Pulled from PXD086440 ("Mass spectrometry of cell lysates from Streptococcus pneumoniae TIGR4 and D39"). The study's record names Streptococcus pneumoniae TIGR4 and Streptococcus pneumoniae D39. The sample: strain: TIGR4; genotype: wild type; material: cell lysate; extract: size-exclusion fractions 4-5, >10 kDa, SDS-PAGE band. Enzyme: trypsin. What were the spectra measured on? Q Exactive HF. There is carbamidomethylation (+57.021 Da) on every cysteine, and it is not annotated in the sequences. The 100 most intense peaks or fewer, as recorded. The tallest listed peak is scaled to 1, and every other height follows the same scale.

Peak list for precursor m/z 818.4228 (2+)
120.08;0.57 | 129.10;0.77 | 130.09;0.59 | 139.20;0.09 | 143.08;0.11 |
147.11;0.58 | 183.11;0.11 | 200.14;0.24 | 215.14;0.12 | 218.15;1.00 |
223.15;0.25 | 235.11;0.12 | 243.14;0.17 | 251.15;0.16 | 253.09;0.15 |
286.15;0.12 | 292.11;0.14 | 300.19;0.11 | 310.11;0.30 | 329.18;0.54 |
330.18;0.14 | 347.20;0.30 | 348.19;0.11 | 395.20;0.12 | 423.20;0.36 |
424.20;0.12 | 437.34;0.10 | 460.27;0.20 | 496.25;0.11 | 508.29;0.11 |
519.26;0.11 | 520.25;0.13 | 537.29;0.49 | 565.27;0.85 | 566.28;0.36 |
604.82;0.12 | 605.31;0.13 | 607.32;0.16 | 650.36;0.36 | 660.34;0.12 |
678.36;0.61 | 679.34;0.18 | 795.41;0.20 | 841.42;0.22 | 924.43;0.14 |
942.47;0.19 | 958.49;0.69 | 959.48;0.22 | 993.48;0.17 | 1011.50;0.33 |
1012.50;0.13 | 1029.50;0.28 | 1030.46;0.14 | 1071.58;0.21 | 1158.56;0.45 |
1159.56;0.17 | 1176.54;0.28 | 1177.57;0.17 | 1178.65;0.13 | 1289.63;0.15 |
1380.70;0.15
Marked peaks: 147.11 y1 +K | 218.15 y2 +A | 347.20 y3 +E | 460.27 y4 +L | 958.49 y8 | 1071.58 y9 +I | 604.82 y10²⁺ +H | 1380.70 y12 +GD | 143.08 b2 +AA | 565.27 b6 | 678.36 b7 +I | 841.42 b8 +Y | 942.47 b9 +T | 1029.50 b10 +S | 1289.63 b12 +FL | 129.10 y1-H2O | 130.09 y1-NH3 | 200.14 y2-H2O | 329.18 y3-H2O | 660.34 b7-H2O | 1011.50 b10-H2O | 1158.56 b11-H2O | 215.14 internal LE-CO | 223.15 internal HI-CO | 243.14 internal LE | 251.15 internal HI | 253.09 internal DH | 310.11 internal GDH | 330.18 internal SFL-H2O | 348.19 internal SFL | 423.20 internal LGDH | 120.08 Imm-F | 424.20 internal LGDH isotope | 566.28 b6 isotope | 605.31 y10²⁺ isotope | 1012.50 b10-H2O isotope | 1159.56 b11-H2O isotope
Best match: AALGDHIYTSFLEAK [99%]
Mods: none
Elemental formula: C75H114N18O23
Theoretical neutral mass: 1634.8304 Da
Matched intensity: 75%
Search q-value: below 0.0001
Precursor neutral mass: 1634.831 Da